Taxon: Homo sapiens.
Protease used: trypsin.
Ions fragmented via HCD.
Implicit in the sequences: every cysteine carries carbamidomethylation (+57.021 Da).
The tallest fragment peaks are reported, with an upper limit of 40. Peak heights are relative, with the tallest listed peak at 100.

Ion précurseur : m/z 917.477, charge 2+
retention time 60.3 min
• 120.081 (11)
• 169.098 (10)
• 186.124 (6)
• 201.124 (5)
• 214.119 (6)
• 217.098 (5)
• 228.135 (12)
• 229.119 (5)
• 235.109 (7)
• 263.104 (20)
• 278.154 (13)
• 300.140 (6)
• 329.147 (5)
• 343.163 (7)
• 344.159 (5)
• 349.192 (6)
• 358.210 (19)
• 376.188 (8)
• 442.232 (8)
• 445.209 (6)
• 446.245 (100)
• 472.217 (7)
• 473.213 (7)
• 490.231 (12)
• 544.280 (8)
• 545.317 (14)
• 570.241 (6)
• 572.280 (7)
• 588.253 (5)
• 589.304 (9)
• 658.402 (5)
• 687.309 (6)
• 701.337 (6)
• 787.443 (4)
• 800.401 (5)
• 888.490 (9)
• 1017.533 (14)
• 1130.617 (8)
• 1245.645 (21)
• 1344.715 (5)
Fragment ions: 278.154 -> y2 +MK; 349.192 -> y3 +A; 446.245 -> y4 +P; 545.317 -> y5 +V; 658.402 -> y6 +I; 787.443 -> y7 +E; 888.490 -> y8 +T; 1017.533 -> y9 +E; 1130.617 -> y10 +I; 1245.645 -> y11 +D; 1344.715 -> y12 +V; 263.104 -> b2 +FD; 376.188 -> b3 +L; 490.231 -> b4 +N; 589.304 -> b5 +V; 472.217 -> b4-H2O; 572.280 -> b5-NH3; 235.109 -> a2; 169.098 -> internal PA; 186.124 -> internal NV-CO; 201.124 -> internal DL-CO; 214.119 -> internal NV; 228.135 -> internal LN; 229.119 -> internal DL; 300.140 -> internal PAM; 329.147 -> internal NVD; 343.163 -> internal DLN; 442.232 -> internal DLNV; 120.081 -> F immonium
Assignment: FDLNVDIETEIVPAMK 0.99
Modifications: none
Formula: C82H132N18O27S
Explained intensity: 82%
Organism: Homo sapiens
Observed mass: 1832.939 Da
Order not shown by the fragments: F1-D2, M15-K16